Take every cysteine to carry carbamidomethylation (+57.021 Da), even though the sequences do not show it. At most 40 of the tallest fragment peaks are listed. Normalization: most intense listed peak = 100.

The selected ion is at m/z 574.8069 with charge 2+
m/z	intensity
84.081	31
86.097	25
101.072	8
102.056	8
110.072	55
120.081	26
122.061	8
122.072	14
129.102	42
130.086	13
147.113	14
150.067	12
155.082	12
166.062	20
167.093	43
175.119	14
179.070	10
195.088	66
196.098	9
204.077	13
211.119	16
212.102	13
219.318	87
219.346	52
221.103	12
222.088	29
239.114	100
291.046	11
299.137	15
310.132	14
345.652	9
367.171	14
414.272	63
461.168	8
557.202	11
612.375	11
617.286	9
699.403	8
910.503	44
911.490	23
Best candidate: THPNSPTPGIK (confident, 99%)
PTMs: none
Explained intensity: 45%
Organism: Saccharomyces cerevisiae
Residues the ladder does not order: T1-H2, P3-N4, P6-T7, P8-I10
Ion assignments: 84.081: immonium K-NH3; 86.097: immonium L/I; 110.072: immonium H; 129.102: y1-H2O; 130.086: y1-NH3; 147.113: y1; 211.119: a2; 221.103: b2-H2O; 239.114: b2; 299.137: int PNS; 414.272: y4; 612.375: y6; 699.403: y7; 910.503: y9

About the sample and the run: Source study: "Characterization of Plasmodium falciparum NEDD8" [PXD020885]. Taxonomy: Saccharomyces cerevisiae. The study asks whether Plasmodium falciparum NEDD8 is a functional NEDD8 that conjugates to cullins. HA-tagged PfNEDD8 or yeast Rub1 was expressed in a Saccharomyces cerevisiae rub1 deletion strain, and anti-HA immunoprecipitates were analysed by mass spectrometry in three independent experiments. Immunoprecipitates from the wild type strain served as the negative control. Sample conditions: strain: BY4741; material: anti-HA immunoprecipitate of cell lysate; genotype: wild type; treatment: anti-HA immunoprecipitation; medium: YPD; extract: in-gel tryptic digest. Proteolysis: trypsin. Mass spectrometer: Q Exactive HF. Fragmentation method: HCD.